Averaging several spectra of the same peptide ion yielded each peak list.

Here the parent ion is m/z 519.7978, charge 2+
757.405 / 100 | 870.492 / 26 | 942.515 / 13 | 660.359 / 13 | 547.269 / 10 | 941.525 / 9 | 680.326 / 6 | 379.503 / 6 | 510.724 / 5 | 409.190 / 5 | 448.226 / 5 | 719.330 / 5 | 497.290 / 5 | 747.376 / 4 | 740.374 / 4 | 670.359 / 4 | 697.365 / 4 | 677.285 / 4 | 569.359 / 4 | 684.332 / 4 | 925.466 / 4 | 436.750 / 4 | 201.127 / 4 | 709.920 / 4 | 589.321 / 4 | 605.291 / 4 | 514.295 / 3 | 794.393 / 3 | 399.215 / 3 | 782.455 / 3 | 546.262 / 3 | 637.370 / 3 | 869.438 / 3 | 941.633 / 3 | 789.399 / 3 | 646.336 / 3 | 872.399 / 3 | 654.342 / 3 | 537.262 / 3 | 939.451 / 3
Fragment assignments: {"547.269": "y3", "660.359": "y4", "757.405": "y5", "870.492": "y6", "941.525": "y7", "740.374": "y5-NH3"}
Hits:
1) PALPIWWR, 99%
Bonds covered: 5 of 7

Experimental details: Species sampled: Zea mays. The experiment used CID for fragmentation.